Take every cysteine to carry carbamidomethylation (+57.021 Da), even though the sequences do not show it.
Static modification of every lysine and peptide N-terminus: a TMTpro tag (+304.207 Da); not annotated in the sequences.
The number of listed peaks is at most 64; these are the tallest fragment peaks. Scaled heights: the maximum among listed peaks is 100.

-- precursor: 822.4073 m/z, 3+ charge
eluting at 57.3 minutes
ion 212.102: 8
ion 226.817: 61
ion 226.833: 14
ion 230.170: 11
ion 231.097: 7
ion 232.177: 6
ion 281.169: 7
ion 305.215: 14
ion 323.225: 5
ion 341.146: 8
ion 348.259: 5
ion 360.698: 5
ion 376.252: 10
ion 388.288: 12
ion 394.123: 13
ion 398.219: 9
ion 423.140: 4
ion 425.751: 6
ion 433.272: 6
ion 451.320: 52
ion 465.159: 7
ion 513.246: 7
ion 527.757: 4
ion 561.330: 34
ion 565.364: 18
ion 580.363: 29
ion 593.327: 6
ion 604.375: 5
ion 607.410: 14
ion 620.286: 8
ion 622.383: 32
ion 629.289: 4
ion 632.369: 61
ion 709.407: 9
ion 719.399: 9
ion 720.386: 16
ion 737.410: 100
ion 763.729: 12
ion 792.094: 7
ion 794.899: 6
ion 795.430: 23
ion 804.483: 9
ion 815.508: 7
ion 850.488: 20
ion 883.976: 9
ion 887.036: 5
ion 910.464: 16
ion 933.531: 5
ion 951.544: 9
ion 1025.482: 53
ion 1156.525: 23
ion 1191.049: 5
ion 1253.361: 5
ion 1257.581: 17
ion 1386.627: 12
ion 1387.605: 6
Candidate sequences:
1) AGQAYDDMTEQTIN(+0.98)GNK | 99%
Modifications: deamidation on N14 | Precursor mass error: -1.5 ppm | Cleavages seen: 16 of 16 | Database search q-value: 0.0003 | Observed mass: 2464.200 Da | Order taken from the database: none
Annotated peaks:
* 451.320 = y1
* 565.364 = y2
* 622.383 = y3
* 737.410 = y4
* 850.488 = y5
* 425.751 = y5++
* 951.544 = y6
* 376.252 = b1
* 433.272 = b2
* 561.330 = b3
* 632.369 = b4
* 795.430 = b5
* 910.464 = b6
* 1025.482 = b7
* 1156.525 = b8
* 1257.581 = b9
* 1386.627 = b10
* 604.375 = y3-H2O
* 719.399 = y4-H2O
* 720.386 = y4-NH3
* 360.698 = y4-NH3++
* 933.531 = y6-H2O
* 348.259 = a1
* 231.097 = int TE
* 394.123 = int YDD
* 465.159 = int AYDD
* 305.215 = cleaved tag

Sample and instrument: The digest was prepared with trypsin. Mass spectrometer: Orbitrap Fusion Lumos.